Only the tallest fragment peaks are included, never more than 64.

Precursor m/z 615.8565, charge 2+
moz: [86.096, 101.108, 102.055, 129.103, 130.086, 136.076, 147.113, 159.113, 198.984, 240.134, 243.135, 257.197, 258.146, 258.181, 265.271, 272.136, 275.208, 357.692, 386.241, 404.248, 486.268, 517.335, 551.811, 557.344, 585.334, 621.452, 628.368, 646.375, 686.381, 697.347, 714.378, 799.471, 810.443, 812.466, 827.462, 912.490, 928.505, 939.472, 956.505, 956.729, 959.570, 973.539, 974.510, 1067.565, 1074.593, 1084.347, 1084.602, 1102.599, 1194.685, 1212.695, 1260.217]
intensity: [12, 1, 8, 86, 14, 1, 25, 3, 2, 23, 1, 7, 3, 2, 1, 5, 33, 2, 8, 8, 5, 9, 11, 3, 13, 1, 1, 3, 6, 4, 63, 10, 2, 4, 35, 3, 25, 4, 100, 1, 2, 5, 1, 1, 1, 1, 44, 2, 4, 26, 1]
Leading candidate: RDTLVEIEKK
Estimated probability: 99%
Formula: C53H95N15O18; Monoisotopic mass: 1229.6980 Da; Precursor error: +0.4 ppm; Matched intensity: 89%; Cleavages seen: 8 of 9; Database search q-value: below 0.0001; Protein: leucine--tRNA ligase (SMACR_08166, A0A8S8ZKG9); Residues the ladder does not order: T3-L4
Identified fragments: 956.505 (b8); 129.103 (y1-H2O); 714.378 (b6); 1084.602 (b9); 827.462 (b7); 275.208 (y2); 147.113 (y1); 928.505 (a8); 240.134 (int EK-H2O); 130.086 (y1-NH3); 585.334 (b5); 86.096 (immonium L/I); 799.471 (a7); 517.335 (y4); 386.241 (y3-H2O); 102.055 (immonium E); 404.248 (y3); 257.197 (y2-H2O); 686.381 (a6); 486.268 (b4); 272.136 (b2); 939.472 (b8-NH3); 697.347 (b6-NH3); 258.146 (int EK); 646.375 (y5); 557.344 (a5); 357.692 (b6 2+); 959.570 (y8); 258.181 (y2-NH3); 810.443 (b7-NH3); 1074.593 (y9); 243.135 (int EI); 101.108 (immonium K); 1067.565 (b9-NH3); 628.368 (y5-H2O)

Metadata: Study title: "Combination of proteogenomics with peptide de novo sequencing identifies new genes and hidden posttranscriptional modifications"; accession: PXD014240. Sample species: Sordaria macrospora. Experimental condition: strain: R19027 (wild type); genotype: wild type; genome: PRJNA391581; material: mycelium; time: 7 days; medium: BMM liquid medium; method: trypsin digestion, pH 8. Cleaved with trypsin.